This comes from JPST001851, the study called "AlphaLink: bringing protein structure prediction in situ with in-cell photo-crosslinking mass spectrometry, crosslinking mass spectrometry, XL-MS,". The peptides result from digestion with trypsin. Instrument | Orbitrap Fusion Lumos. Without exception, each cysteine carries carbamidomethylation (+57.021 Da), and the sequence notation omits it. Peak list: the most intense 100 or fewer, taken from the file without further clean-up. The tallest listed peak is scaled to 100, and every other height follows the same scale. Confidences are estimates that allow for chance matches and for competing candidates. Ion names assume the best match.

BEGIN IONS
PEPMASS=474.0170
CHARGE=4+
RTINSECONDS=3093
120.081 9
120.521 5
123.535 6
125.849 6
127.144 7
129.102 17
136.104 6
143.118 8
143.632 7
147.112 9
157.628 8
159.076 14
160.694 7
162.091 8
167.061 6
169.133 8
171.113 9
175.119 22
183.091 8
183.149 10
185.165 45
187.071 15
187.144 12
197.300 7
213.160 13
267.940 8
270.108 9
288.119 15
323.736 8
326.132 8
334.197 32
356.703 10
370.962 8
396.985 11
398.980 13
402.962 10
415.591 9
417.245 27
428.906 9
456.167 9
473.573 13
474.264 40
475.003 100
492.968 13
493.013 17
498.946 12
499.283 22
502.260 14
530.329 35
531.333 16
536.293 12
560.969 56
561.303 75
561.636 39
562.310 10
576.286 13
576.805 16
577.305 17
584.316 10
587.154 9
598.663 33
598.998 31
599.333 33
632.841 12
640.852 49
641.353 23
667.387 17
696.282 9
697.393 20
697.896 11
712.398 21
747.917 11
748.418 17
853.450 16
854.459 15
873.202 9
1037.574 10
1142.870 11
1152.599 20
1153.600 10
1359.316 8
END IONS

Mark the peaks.
175.119 = y1 +R, 417.245 = y3 +LE, 530.329 = y4 +I, 667.387 = y5 +H, 334.197 = y5^2+, 853.450 = y7 +GE, 1037.574 = y9 +AL, 1152.599 = y10 +D, 576.805 = y10^2+, 640.852 = y11^2+ +K, 697.393 = y12^2+ +I, 747.917 = y13^2+ +T, 498.946 = y13^3+, 560.969 = y15^3+ +GE, 598.663 = y16^3+ +L, 213.160 = b2 +VL, 185.165 = a2, 143.118 = int(LG-28), 159.076 = int(GE-28), 171.113 = int(LG), 187.071 = int(GE), 270.108 = int(GET-18), 288.119 = int(GET), 531.333 = y4 isotope, 561.303 = y15^3+ isotope, 561.636 = y15^3+ 2nd isotope, 577.305 = y10^2+ isotope, 598.998 = y16^3+ isotope, 599.333 = y16^3+ 2nd isotope, 641.353 = y11^2+ isotope, 697.896 = y12^2+ isotope, 748.418 = y13^2+ isotope, 854.459 = y7 isotope, 1153.600 = y10 isotope

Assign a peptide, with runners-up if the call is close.
VLGETIKDALGEHILER
Confidence: 99%